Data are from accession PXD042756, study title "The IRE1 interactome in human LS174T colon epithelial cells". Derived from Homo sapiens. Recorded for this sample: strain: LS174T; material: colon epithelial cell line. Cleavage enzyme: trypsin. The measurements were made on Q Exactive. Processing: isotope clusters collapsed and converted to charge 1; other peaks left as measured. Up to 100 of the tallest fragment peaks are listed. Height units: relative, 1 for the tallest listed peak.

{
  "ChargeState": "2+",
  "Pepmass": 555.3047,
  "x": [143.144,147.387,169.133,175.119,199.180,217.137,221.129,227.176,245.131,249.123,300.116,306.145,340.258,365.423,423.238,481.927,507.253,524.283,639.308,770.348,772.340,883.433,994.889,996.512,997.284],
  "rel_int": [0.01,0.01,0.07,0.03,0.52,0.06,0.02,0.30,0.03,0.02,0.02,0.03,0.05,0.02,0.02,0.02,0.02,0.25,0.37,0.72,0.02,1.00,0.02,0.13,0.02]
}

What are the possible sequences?
LLLMDTTFR [very high]

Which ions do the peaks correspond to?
{"y7": 883.433, "y6": 770.348, "a2": 199.180, "y5": 639.308, "b2": 227.176, "y4": 524.283, "y8": 996.512, "LM-28 internal": 217.137, "b3": 340.258, "y1": 175.119, "LM internal": 245.131, "TF internal": 249.123, "y3": 423.238, "TF-28 internal": 221.129, "y4-17": 507.253}